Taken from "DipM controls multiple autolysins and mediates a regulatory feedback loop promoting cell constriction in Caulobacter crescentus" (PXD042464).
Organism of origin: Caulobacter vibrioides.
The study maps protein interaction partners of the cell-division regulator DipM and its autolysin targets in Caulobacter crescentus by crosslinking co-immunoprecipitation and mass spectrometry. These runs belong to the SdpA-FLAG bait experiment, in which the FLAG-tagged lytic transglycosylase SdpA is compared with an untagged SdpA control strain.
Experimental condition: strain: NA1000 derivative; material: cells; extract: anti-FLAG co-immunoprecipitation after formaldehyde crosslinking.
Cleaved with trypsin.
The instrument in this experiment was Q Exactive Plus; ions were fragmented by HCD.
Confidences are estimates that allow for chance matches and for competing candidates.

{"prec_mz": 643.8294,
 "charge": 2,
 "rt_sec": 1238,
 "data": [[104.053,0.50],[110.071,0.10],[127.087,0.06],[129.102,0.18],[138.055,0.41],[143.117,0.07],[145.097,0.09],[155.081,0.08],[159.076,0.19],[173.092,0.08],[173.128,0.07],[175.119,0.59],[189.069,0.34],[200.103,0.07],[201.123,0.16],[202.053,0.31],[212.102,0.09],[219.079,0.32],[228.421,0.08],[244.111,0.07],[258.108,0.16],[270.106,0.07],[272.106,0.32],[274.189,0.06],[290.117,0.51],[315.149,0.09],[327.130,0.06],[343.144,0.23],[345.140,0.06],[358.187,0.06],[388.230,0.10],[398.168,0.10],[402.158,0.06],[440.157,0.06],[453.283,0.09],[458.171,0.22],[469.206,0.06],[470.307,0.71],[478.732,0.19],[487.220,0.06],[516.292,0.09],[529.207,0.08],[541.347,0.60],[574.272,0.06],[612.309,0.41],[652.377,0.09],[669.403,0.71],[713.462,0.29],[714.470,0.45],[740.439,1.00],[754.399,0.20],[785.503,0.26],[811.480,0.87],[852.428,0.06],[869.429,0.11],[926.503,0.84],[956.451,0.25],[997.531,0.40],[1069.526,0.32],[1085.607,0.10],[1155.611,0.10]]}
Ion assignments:
104.053 immonium M
145.097 TA-CO internal
155.081 TA-H2O internal
159.076 GT internal
173.092 TA internal
175.119 y1
189.069 b2
200.103 AQ internal
258.108 ADA internal
272.106 b3-H2O
274.189 y2
290.117 b3
343.144 b4-H2O
345.140 GTAD internal
453.283 y4-NH3
458.171 b5-H2O
470.307 y4
529.207 b6-H2O
541.347 y5
652.377 y6-NH3
669.403 y6
740.439 y7
811.480 y8
926.503 y9
997.531 y10
1155.611 y12
Suggested sequence: MGTADAAQAPVVR 99%
Mods: none
Elemental formula: C53H91N17O18S
Monoisotopic mass: 1285.6449 Da
Precursor mass error: -0.5 ppm
Protein match: DegP/HtrA-family serine protease (CCNA_02846, A0A0H3CA51)
Taxon: Caulobacter vibrioides
Observed mass: 1285.644 Da